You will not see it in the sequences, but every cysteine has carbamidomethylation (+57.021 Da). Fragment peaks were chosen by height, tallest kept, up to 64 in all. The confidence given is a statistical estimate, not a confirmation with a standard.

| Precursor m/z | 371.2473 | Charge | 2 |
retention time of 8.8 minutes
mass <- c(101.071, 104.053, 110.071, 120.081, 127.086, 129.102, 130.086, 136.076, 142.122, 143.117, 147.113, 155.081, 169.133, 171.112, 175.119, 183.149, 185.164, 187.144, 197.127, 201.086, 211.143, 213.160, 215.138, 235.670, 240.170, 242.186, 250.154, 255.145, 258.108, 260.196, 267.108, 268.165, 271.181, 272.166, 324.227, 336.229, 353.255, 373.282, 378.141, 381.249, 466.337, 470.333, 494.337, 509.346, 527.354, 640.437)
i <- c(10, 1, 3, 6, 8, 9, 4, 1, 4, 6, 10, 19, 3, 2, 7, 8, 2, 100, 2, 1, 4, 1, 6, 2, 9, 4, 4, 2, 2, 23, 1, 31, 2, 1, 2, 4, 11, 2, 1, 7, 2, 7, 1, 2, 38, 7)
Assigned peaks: 147.113 y1 +K; 260.196 y2 +L; 373.282 y3 +I; 470.333 y4 +P; 235.670 y4++; 527.354 y5 +G; 640.437 y6 +L; 215.138 b2 +TL; 129.102 y1-H2O; 130.086 y1-NH3; 242.186 y2-H2O; 197.127 b2-H2O; 187.144 a2; 127.086 int. GP-CO; 143.117 int. LG-CO; 155.081 int. GP; 171.112 int. LG; 183.149 int. PI-CO; 211.143 int. PI; 268.165 int. LGP; 324.227 int. PIL; 381.249 int. LGPI
Interpretation: TLGPILK - 99%
Theoretical neutral mass: 740.4796 Da
Mass error: +0.6 ppm
Intensity explained: 79%
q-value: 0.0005
Neutral mass: 740.480 Da
Residues the ladder does not order: none

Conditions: Digestion was done with trypsin. The measurements were made on Orbitrap Fusion Lumos.